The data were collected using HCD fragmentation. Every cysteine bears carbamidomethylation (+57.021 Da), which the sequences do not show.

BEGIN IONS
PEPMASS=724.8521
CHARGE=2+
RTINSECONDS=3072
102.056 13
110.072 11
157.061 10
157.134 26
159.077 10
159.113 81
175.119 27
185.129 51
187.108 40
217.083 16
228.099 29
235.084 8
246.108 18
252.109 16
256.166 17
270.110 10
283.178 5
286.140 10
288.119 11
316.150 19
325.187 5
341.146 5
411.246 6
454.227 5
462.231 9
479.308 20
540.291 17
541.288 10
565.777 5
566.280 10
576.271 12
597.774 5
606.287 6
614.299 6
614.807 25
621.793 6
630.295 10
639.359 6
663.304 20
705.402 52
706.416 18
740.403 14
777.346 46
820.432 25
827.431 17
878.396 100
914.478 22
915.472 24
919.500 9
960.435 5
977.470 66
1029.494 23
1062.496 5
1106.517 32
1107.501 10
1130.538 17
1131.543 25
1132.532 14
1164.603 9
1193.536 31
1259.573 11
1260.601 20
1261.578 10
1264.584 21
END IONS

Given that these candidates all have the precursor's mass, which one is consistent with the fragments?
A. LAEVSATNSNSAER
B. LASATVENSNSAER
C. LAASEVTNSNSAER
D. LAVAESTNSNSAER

Candidate C: LAASEVTNSNSAER. b and y ions matched in the spectrum: 8 for A, 8 for B, 12 for C and 8 for D.

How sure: high
Marked peaks: 878.40 y8 | 977.47 y9 | 185.13 b2 | 777.35 y7 | 1106.52 y10 | 1193.54 y11 | 175.12 y1 | 157.13 a2 | 1264.58 y12 | 663.30 y6 | 256.17 b3 | 102.06 imm(E) | 576.27 y5 | 288.12 ASE internal | 270.11 ASE-H2O internal | 462.23 y4 | 960.44 y9-NH3 | 454.23 b5-H2O | 325.19 b4-H2O
Likely also present: SVETDSSTVEHVR/2 at m/z 723.35, with 187.11 b2 | 316.15 b3 | 411.25 y3 | 540.29 y4 | 639.36 y5 | 740.40 y6 | 1029.49 y9 | 1130.54 y10